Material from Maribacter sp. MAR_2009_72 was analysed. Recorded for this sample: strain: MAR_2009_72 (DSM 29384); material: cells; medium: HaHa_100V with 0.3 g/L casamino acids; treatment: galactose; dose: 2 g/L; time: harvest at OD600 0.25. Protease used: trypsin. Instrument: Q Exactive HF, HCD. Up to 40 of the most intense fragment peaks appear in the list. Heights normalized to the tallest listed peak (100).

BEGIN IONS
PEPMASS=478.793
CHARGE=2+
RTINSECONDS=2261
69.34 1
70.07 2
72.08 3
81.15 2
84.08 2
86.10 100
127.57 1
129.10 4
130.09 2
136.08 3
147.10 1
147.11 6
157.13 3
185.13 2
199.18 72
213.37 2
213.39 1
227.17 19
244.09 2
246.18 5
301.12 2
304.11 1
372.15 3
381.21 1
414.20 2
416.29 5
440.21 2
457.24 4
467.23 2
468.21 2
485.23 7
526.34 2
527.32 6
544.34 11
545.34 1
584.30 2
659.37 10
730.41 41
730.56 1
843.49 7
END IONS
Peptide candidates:
1. LLADQGLVK (99%)
PTMs: none
Elemental formula: C43H77N11O13
Calculated mass: 955.5702 Da
Cleavages seen: 7 of 8
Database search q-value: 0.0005
Order not shown by the fragments: G6-L7
Explained peaks:
V immonium	72.08
K-NH3 immonium	84.08
L/I immonium	86.10
y1-H2O	129.10
y1-NH3	130.09
y1	147.11
int LA-CO	157.13
int LA	185.13
a2	199.18
b2	227.17
int DQ	244.09
y2	246.18
int DQG	301.12
int ADQG	372.15
int DQGL	414.20
y4	416.29
y5-NH3	527.32
y5	544.34
y6	659.37
y7	730.41
y8	843.49